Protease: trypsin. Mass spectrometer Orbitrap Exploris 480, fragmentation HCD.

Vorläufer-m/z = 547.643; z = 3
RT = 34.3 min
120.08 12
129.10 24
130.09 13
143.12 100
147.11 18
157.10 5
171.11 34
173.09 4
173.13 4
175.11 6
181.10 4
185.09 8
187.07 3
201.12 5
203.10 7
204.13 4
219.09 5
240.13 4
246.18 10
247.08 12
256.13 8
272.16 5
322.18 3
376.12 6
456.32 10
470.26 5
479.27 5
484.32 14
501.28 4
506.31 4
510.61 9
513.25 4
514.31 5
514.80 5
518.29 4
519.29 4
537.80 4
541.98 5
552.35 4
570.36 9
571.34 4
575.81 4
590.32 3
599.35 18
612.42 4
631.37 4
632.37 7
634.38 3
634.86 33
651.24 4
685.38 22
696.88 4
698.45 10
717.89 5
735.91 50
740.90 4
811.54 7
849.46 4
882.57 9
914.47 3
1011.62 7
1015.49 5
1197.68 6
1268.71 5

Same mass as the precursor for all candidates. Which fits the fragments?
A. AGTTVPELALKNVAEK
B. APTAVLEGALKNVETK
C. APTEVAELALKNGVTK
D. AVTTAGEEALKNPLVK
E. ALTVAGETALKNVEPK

D, that is, AVTTAGEEALKNPLVK.

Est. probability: 99%
Peaks accounted for: 147.11 [y1], 246.18 [y2], 456.32 [y4], 570.36 [y5], 698.45 [y6], 811.54 [y7], 882.57 [y8], 1011.62 [y9], 506.31 [y9 2+], 1197.68 [y11], 599.35 [y11 2+], 1268.71 [y12], 634.86 [y12 2+], 685.38 [y13 2+], 735.91 [y14 2+], 171.11 [b2], 272.16 [b3], 129.10 [y1-H2O], 130.09 [y1-NH3], 143.12 [a2], 173.09 [internal-TA], 173.13 [internal-VT-CO], 175.11 [internal-TT-CO], 185.09 [internal-TT-H2O], 187.07 [internal-GE], 201.12 [internal-VT], 203.10 [internal-TT]